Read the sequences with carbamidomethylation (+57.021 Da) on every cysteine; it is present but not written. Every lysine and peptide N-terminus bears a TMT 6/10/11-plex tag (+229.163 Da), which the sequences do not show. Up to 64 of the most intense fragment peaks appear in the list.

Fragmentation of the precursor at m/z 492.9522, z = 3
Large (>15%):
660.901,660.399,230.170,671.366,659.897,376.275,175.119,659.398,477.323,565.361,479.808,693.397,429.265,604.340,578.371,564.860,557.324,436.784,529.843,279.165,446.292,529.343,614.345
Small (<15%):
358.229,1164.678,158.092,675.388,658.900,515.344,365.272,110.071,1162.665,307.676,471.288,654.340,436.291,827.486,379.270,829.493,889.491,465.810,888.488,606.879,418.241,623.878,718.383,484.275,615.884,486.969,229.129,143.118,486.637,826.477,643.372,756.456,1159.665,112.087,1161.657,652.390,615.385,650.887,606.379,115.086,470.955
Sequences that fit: {"GAAQGGLDTTK": 0.99}
Mods: only the fixed ones; Elemental formula: C57[13C]8H111N15[15N]2O21; Theoretical neutral mass: 1475.8350 Da; Precursor mass error: -0.1 ppm; From protein: Perilipin-4 (Plin4, O88492); Taxon: Mus musculus; Observed mass: 1475.835 Da
Ion assignments: tag ion at 230.17, b2 at 358.23, y1 at 376.28, b3 at 429.27, y2 at 477.32, b4 at 557.32, y3 at 578.37, b5 at 614.35, a6 at 643.37, b6-NH3 at 654.34, b6 at 671.37, y4-H2O at 675.39, y4 at 693.40

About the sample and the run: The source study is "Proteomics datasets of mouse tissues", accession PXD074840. The sample material stems from Mus musculus. The sample: strain: C57BL/6N; sex: male and female mixed in TMT set. Enzyme: trypsin. Fragmentation was carried out by HCD, with Orbitrap Exploris 240 as the instrument.